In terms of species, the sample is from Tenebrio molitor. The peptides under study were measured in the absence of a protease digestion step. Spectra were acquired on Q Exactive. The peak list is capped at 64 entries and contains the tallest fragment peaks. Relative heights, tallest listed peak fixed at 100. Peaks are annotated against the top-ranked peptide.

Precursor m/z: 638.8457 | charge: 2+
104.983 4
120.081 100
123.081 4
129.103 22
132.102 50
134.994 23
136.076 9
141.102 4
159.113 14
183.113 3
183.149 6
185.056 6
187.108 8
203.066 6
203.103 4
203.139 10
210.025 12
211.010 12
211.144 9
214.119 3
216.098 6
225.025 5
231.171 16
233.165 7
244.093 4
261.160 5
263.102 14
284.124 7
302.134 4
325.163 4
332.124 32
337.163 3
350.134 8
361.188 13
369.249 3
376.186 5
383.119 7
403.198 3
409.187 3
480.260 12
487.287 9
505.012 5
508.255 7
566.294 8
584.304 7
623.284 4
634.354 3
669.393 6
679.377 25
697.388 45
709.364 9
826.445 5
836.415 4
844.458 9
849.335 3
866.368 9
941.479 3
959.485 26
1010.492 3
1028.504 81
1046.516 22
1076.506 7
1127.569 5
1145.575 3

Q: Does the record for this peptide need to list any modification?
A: Yes, this peptide carries cyclisation to pyroglutamate on the N-terminus.

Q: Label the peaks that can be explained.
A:
  120.081 imm. F
  1028.504 b10-H2O
  132.102 y1
  697.388 b7
  332.124 int FDS-H2O
  959.485 b9
  679.377 b7-H2O
  1046.516 b10
  231.171 y2
  263.102 int FD
  159.113 int SV-CO
  844.458 b8
  350.134 int FDS
  566.294 b6-H2O
  187.108 int SV
  584.304 b6
  233.165 int IF-CO
  284.124 int DSV-H2O
  185.056 int DS-H2O
  203.066 int DS
  669.393 a7
  261.160 int IF
  826.445 b8-H2O
  1127.569 b11-H2O
  376.186 int IFD
  302.134 int DSV
  1145.575 b11
  183.113 a2
  941.479 b9-H2O

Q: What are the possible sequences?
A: (-17.03)-QVKSGTIFDSVL 99%